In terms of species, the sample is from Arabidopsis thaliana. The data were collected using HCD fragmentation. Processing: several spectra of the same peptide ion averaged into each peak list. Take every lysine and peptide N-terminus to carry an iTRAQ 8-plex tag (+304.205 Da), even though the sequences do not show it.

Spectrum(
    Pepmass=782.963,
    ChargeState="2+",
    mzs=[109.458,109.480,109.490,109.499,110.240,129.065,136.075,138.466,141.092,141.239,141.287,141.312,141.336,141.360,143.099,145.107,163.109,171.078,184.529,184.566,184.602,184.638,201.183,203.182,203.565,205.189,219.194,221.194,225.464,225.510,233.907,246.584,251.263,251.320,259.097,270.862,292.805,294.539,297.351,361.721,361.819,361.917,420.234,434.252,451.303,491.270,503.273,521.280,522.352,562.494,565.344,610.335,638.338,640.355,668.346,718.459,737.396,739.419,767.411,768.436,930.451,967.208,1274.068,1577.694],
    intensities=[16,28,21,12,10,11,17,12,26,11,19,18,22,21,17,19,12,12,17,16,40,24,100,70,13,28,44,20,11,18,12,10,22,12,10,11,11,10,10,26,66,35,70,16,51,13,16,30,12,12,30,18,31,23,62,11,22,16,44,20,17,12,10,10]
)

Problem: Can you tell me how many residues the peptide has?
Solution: Its length is 8 residues.

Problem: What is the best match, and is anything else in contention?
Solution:
* DTFVYLAK [99%]

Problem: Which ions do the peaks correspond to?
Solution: 136.08 -> Y immonium, 420.23 -> b1, 451.30 -> y1, 503.27 -> b2-H2O, 521.28 -> b2, 522.35 -> y2, 640.36 -> a3, 668.35 -> b3, 739.42 -> a4, 767.41 -> b4

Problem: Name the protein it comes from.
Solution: 14-3-3-like protein GF14 mu (GRF9, Q96299), residues 8 to 15.